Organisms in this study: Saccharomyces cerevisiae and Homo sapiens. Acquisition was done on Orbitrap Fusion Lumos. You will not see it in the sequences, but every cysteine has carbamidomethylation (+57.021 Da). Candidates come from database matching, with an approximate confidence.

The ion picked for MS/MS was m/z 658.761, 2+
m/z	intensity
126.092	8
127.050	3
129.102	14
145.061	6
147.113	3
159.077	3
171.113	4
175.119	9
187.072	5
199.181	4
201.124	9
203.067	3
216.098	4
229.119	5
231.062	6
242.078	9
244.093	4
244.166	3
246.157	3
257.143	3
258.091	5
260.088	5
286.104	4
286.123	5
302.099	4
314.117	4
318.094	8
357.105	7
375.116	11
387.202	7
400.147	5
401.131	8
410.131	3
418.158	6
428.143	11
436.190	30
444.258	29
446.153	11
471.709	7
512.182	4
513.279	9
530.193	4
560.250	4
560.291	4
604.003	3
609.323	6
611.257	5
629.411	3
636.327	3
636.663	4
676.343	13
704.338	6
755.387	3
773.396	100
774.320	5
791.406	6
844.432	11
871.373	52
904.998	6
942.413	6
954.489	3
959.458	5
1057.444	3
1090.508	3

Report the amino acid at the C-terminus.
R, arginine.

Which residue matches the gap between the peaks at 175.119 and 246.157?
For a gap of 71.038, the match is alanine (A), with residue mass 71.037.

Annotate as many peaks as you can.
m/z 175.12: y(1) +R
m/z 246.16: y(2) +A
m/z 444.26: y(4) +PT
m/z 611.26: y(5) +S[Phospho]
m/z 774.32: y(6) +Y
m/z 871.37: y(7) +P
m/z 436.19: y(7)^2
m/z 942.41: y(8) +A
m/z 471.71: y(8)^2
m/z 1057.44: y(9) +D
m/z 145.06: b(2) +GS
m/z 260.09: b(3) +D
m/z 375.12: b(4) +D
m/z 446.15: b(5) +A
m/z 513.28: y(5)-H3PO4
m/z 676.34: y(6)-H3PO4
m/z 773.40: y(7)-H3PO4
m/z 387.20: y(7)-H3PO4^2
m/z 844.43: y(8)-H3PO4
m/z 959.46: y(9)-H3PO4
m/z 127.05: b(2)-H2O
m/z 242.08: b(3)-H2O
m/z 357.11: b(4)-H2O
m/z 428.14: b(5)-H2O
m/z 418.16: a(5)
m/z 159.08: internal DA-CO
m/z 187.07: internal DA
m/z 203.07: internal SD
m/z 231.06: internal DD
m/z 302.10: internal DDA
m/z 318.09: internal SDD

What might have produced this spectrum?
GSDDAPYS[Phospho]PTAR, probability 99%

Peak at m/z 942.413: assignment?
m/z 942.413 represents y(8), namely the last 8 residues (APYSPTAR), charge 1+.

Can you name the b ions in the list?
b2, b3, b4 and b5.

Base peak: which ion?
The peak at m/z 773.396 belongs to y(7)-H3PO4, i.e. the last 7 residues (PYSPTAR), charge 1+ after loss of phosphoric acid.

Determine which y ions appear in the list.
y1, y2, y4, y5, y6, y7, y8 and y9.